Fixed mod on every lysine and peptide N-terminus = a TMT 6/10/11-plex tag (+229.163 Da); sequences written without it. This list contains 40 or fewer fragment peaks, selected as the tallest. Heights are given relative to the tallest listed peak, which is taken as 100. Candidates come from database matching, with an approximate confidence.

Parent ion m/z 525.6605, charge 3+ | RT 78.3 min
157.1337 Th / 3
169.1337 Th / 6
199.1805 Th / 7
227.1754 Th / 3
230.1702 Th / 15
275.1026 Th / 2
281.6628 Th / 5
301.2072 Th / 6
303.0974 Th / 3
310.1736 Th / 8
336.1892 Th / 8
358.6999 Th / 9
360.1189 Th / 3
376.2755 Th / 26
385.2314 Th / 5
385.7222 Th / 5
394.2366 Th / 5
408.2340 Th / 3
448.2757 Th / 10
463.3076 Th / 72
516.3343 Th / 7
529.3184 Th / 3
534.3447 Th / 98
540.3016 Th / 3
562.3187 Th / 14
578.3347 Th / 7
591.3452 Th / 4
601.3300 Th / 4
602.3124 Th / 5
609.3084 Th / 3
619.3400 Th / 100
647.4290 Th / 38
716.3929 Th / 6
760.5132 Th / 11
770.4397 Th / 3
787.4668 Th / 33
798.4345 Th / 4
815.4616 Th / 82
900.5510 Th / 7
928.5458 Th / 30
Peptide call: AFNGPVLIASK
How sure: 99%
Next best: none close
Modified residues: only the fixed ones; Theoretical neutral mass: 1573.9598 Da; Mass error: -0.1 ppm; Explained intensity: 87%; Bond coverage: 10 of 10; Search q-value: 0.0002; Precursor neutral mass: 1573.960 Da; Order taken from the database: none
Peak labels: y(1) (376.2755); y(2) (463.3076); y(3) (534.3447); y(4) (647.4290); y(5) (760.5132); b(1) (301.2072); b(2) (448.2757); b(3) (562.3187); b(4) (619.3400); b(5) (716.3929); b(6) (815.4616); b(7) (928.5458); y(3)-H2O (516.3343); b(4)-H2O (601.3300); b(4)-NH3 (602.3124); b(6)-NH3 (798.4345); a(4) (591.3452); a(6) (787.4668); a(7) (900.5510); internal LI-CO (199.1805); internal LI (227.1754); intact tag (230.1702)

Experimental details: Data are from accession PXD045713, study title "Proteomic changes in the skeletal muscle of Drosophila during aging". Sample species: Drosophila melanogaster. Conditions of this sample: run type: fraction series; strain: w1118; material: thorax (skeletal muscle), male; mixed conditions: age 1 week and 8 weeks; fraction: 11. Protease for the digest: trypsin. Spectra were recorded on Orbitrap Fusion using HCD fragmentation.